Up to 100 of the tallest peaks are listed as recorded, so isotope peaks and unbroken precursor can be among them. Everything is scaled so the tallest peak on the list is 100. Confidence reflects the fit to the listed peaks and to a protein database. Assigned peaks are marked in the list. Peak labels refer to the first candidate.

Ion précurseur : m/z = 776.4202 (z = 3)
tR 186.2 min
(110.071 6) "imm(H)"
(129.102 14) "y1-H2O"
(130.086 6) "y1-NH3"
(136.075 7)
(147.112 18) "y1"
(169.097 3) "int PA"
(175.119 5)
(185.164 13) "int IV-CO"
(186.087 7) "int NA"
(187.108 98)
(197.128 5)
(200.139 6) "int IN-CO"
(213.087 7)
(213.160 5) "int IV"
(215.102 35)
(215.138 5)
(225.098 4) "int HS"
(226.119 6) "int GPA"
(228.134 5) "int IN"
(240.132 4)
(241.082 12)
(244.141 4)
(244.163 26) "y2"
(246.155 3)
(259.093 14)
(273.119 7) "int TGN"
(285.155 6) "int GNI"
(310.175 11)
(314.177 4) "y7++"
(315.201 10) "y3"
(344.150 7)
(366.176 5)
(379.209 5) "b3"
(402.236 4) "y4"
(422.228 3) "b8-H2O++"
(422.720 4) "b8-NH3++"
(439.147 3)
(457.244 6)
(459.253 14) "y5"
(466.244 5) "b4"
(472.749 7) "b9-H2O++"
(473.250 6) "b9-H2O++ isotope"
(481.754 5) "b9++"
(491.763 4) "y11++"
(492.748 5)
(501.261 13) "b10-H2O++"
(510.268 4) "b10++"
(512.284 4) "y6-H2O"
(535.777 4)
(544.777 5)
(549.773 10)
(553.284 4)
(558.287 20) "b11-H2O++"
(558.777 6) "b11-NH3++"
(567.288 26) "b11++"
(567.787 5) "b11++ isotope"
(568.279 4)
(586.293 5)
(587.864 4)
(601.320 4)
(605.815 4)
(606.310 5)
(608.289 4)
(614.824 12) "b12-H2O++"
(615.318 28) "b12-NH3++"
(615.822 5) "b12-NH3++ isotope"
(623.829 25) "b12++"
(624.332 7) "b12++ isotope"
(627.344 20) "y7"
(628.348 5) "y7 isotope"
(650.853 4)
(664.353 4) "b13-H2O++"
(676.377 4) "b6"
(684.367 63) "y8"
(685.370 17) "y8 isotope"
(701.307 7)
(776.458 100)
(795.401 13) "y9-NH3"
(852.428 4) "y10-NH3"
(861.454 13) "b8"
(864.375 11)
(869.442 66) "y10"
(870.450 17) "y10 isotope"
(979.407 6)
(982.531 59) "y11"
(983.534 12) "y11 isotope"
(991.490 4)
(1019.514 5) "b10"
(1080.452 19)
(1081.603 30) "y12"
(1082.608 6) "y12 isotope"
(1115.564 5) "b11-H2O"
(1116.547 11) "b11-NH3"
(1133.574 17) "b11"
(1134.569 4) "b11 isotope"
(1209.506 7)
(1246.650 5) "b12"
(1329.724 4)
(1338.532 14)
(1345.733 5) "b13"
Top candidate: QLHSPINATGNIVIGQGPAGSAPK
Estimated confidence: high, 99%
Precursor mass error: -0.2 ppm
Matched intensity: 62%
Cleavages seen: 17 of 23
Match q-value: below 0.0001
Protein match: D-3-phosphoglycerate dehydrogenase (TRIADDRAFT_37449, B3RTC6)
Position in protein: 447-470
Precursor neutral mass: 2326.239 Da
Order taken from the database: Q1-H3, P5-I6, N7-A8, G15-Q16, P18-A19
Probably co-isolated: DVEETDYDEFYK (2+), giving b2 215.10, y2 310.18, y3 457.24, y5 701.31, y6 864.38, y7 979.41, y8 1080.45, y10 1338.53

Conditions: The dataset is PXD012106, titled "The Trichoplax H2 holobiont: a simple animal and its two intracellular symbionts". Taxonomy: Trichoplax sp. H2. Proteolysis was carried out with trypsin. Acquisition details: instrument Q Exactive, fragmentation HCD.